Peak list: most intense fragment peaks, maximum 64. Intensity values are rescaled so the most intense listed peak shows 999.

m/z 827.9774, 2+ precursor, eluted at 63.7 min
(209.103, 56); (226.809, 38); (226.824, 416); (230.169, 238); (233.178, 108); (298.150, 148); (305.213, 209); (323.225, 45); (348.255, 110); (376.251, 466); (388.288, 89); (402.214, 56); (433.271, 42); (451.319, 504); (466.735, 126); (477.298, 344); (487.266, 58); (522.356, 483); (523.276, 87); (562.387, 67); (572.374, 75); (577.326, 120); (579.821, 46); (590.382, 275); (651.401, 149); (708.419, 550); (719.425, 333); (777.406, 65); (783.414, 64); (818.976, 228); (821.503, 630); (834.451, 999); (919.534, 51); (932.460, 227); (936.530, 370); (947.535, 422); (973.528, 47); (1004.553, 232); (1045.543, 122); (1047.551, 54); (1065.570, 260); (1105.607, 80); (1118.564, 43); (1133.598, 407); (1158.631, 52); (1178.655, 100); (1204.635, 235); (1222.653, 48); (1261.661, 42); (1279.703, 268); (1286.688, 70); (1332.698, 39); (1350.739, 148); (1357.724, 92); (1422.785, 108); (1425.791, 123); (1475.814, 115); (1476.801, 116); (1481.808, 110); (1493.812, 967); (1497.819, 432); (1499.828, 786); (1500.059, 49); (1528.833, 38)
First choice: [TMTpro]-ATLEDLGQ[Deamidated]AK[TMTpro] (confidence 99%)
Calculated monoisotopic mass: 1653.9434 Da
Mass error: -1.9 ppm
Matched intensity: 58%
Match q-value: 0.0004
Order taken from the database: none
Marked peaks: 451.319 -> y1, 522.356 -> y2, 651.401 -> y3, 708.419 -> y4, 821.503 -> y5, 936.530 -> y6, 1065.570 -> y7, 1178.655 -> y8, 1279.703 -> y9, 376.251 -> b1, 477.298 -> b2, 590.382 -> b3, 719.425 -> b4, 834.451 -> b5, 947.535 -> b6, 1004.553 -> b7, 1133.598 -> b8, 1204.635 -> b9, 572.374 -> b3-H2O, 348.255 -> a1, 562.387 -> a3, 919.534 -> a6, 1105.607 -> a8, 818.976 -> prec-H2O 2+, 305.213 -> whole tag

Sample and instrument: Digested with trypsin. Acquisition was done on Orbitrap Fusion Lumos.